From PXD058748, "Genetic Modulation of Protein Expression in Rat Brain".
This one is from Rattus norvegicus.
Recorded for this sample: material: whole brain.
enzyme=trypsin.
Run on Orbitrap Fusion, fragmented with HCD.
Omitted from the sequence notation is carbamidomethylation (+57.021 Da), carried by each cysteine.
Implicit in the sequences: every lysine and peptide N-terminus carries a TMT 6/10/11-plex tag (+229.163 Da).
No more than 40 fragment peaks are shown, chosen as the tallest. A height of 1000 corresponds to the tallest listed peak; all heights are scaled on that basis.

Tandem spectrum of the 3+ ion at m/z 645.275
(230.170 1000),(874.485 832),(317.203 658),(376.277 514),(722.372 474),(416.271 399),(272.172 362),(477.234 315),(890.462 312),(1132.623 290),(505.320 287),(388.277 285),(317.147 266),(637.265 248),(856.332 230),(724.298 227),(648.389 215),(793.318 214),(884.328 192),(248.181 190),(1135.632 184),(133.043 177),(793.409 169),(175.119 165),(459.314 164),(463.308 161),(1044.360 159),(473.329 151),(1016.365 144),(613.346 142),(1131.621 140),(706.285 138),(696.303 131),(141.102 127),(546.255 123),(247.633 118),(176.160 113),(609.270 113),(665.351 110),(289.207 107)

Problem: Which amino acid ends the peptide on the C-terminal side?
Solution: Lysine, i.e. K.

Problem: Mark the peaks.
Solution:
- 376.277: y1 +K
- 505.320: y2 +E
- 665.351: y3 +C
- 722.372: y4 +G
- 793.409: y5 +A
- 890.462: y6 +P
- 317.203: b1 +S
- 477.234: b2 +C
- 637.265: b3 +C
- 724.298: b4 +S
- 884.328: b5 +C
- 1044.360: b6 +C
- 706.285: b4-H2O
- 289.207: a1
- 609.270: a3
- 696.303: a4
- 856.332: a5
- 1016.365: a6
- 133.043: C(cam) immonium
- 230.170: intact tag

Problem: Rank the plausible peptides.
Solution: SCCSCCPAGCEK (99%)

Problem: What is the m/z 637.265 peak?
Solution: That's b3 at m/z 637.265, in other words the first 3 residues (SCC), charge 1+.